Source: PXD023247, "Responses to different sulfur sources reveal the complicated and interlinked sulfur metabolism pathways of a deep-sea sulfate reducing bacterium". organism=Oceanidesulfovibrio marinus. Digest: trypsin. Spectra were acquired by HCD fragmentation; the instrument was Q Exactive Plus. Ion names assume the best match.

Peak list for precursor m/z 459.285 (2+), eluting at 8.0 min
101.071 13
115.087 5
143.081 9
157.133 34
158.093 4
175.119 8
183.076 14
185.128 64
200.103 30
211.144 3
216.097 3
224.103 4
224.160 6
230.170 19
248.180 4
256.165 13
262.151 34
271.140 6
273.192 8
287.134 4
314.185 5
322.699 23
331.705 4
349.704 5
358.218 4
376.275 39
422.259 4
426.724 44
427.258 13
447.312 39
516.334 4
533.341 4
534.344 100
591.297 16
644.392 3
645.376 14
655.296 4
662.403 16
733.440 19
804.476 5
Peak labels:
m/z 101.071: Q immonium
m/z 115.087: internal AA-CO
m/z 143.081: internal AA
m/z 157.133: a2+
m/z 185.128: b2+
m/z 200.103: internal AQ
m/z 216.097: internal QS
m/z 230.170: intact tag
m/z 256.165: b3+
m/z 271.140: internal AAQ
m/z 287.134: internal AQS
m/z 322.699: y4-H2O++
m/z 331.705: y4++
m/z 358.218: y5-H2O++
m/z 376.275: y1+
m/z 447.312: y2+
m/z 516.334: y3-H2O+
m/z 534.344: y3+
m/z 644.392: y4-H2O+
m/z 645.376: y4-NH3+
m/z 662.403: y4+
m/z 733.440: y5+
m/z 804.476: y6+
Sequences that fit:
  IAAQSAK[TMT6plex] (prob. 99%)
Modified residues: a TMT 6/10/11-plex tag on K7; Chemical formula: C37[13C]4H73N10[15N]O12; Calculated monoisotopic mass: 916.5545 Da; Share of listed intensity explained: 72%; Bond coverage: 6 of 6; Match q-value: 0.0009; Protein: Transcription termination/antitermination protein NusA (nusA, A0A6P1ZGN3); Position in protein: 105-111; Precursor neutral mass: 916.555 Da